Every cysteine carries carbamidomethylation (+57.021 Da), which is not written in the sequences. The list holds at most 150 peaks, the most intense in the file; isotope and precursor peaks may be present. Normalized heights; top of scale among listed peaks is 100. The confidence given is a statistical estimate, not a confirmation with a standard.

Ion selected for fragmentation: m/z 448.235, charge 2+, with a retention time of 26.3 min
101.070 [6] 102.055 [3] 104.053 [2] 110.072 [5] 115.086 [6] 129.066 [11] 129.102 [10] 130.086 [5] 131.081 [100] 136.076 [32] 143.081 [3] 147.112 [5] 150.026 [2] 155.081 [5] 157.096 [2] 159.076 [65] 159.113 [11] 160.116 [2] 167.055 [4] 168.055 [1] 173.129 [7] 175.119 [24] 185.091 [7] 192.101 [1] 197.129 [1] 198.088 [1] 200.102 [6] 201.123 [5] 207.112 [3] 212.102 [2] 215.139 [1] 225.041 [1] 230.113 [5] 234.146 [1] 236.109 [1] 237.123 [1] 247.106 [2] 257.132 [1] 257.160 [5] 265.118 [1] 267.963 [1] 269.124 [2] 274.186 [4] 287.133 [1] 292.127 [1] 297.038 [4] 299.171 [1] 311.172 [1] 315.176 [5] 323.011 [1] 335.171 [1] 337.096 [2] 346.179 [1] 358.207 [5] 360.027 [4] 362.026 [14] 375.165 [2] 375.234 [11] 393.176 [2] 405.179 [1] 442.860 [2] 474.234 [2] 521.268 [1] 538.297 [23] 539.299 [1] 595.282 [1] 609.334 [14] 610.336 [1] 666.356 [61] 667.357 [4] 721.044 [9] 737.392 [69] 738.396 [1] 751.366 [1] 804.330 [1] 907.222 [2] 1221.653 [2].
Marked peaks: y1 +R at 175.119, y2 +V at 274.186, y3 +T at 375.234, y4 +Y at 538.297, y5 +A at 609.334, y6 +G at 666.356, y7 +A at 737.392, b2 +SA at 159.076, b3 +A at 230.113, b4 +G at 287.133, y2-NH3 at 257.160, y3-NH3 at 358.207, y4-NH3 at 521.268, b3-H2O at 212.102, b4-H2O at 269.124, a2 at 131.081, AG-CO internal at 101.070, AA-CO internal at 115.086, AG internal at 129.066, AA internal at 143.081, TV-CO internal at 173.129, AAG internal at 200.102, TV internal at 201.123, YT-CO internal at 237.123, YT-H2O internal at 247.106, YT internal at 265.118, GAY internal at 292.127, GAYT internal at 393.176, imm Y at 136.076, y4 isotope at 539.299, y5 isotope at 610.336, y6 isotope at 667.357, y7 isotope at 738.396
Top candidate: SAAGAYTVR
Estimated confidence: 99%
Elemental formula: C38H62N12O13; Backbone bonds with an ion: 7 of 8; Protein: Ig-like domain-containing protein (HMPREF9195_01375, A0AA87TGB8)

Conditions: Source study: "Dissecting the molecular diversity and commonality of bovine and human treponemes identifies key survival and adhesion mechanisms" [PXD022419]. Recorded for this sample: material: cell pellet. Digestion of the proteins employed trypsin. The mass spectrometer used for acquisition was Q Exactive.